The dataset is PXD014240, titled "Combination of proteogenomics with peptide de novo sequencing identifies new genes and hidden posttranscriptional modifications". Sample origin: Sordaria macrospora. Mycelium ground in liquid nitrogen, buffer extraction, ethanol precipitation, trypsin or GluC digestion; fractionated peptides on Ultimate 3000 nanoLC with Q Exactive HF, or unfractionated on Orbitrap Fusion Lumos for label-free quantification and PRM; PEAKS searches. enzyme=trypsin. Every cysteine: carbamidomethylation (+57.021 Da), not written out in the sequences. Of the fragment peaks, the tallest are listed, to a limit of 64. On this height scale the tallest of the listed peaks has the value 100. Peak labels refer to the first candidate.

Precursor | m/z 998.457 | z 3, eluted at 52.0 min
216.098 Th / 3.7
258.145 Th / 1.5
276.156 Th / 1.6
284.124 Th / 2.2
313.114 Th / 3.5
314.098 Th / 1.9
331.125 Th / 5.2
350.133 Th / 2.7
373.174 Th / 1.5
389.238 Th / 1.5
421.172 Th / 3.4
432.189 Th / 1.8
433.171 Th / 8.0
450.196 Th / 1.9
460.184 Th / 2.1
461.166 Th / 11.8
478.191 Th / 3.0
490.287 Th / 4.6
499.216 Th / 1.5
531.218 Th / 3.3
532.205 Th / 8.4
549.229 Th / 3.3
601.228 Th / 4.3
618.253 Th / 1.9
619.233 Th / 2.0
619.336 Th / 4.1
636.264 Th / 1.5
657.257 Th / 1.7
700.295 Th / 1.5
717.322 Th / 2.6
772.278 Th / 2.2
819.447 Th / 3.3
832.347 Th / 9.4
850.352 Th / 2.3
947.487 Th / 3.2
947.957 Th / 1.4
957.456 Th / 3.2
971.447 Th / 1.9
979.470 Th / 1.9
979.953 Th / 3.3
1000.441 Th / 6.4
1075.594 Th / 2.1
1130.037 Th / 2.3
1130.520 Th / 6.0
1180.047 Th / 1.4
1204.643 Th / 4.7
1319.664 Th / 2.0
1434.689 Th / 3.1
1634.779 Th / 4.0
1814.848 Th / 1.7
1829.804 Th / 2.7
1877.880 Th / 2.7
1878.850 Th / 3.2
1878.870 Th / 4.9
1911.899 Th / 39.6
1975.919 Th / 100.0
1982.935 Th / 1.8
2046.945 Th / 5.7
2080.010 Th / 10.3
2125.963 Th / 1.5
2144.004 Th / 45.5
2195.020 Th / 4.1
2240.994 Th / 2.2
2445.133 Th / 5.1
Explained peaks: b2 at 216.098; y2-18 at 258.145; y2 at 276.156; internal-DPA at 284.124; b3-18 at 313.114; b3-17 at 314.098; b3 at 331.125; internal-SDF at 350.133; internal-DEK at 373.174; y3 at 389.238; internal-SDFA at 421.172; a4 at 450.196; b4-18 at 460.184; b4-17 at 461.166; b4 at 478.191; y4 at 490.287; b5-18 at 531.218; b5-17 at 532.205; b5 at 549.229; b6-18 at 618.253; b6-17 at 619.233; y5 at 619.336; b6 at 636.264; internal-PPM[Oxidation]AED at 657.257; b7-18 at 717.322; y7 at 819.447; b8-18 at 832.347; b8 at 850.352; y8 at 947.487; y17-18^2 at 979.470; y17-17^2 at 979.953; b10-18 at 1000.441; y9 at 1075.594; y20^2 at 1130.037; y10 at 1204.643; y11 at 1319.664; y12 at 1434.689; y14 at 1634.779; y16 at 1878.870; y17 at 1975.919; y18 at 2046.945; y19-64 at 2080.010; y19-18 at 2125.963; y19 at 2144.004; y20-64 at 2195.020; y20-18 at 2240.994; y22 at 2445.133
Candidate: QSDFASVDPAPPM[Oxidation]AEDDEKQTVETLEK (confident, 99%)
Molecular formula: C126H197N31O51S; Calculated mass: 2992.3495 Da; Share of listed intensity explained: 78%; Order not fixed by the main ion series: Q1-S2, P12-M13, A14-E15, T21-V22, E26-K27